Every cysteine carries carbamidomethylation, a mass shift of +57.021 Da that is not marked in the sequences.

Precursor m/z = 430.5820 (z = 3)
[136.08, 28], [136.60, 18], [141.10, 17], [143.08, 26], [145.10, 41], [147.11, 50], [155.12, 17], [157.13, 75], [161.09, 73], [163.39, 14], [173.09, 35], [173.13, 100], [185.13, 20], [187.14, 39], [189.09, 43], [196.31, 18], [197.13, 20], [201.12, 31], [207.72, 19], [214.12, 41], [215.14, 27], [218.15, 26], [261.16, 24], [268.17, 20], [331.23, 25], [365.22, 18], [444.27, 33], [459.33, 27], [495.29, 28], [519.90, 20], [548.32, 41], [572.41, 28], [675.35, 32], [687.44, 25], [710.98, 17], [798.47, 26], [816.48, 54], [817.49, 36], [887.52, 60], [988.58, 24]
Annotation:
147.11,y1
161.09,a2
189.09,b2
201.12,y2-NH3
218.15,y2
331.23,y3
444.27,y8(2+)
459.33,y4
572.41,y5
687.44,y6
798.47,y7-H2O
816.48,y7
887.52,y8
Top hit: TSLTAEDLKLAK, 0.99
Elemental formula: C56H100N14O20
Calculated mass: 1288.7238 Da
Mass error: +0.3 ppm
Explained intensity: 38%
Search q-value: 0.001
Order not shown by the fragments: T1-S2, L3-T4

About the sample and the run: Species in the dataset: Ramazzottius varieornatus and Hypsibius exemplaris. Protein cleavage by trypsin. Fragmentation by HCD; spectra measured on Orbitrap Exploris 480.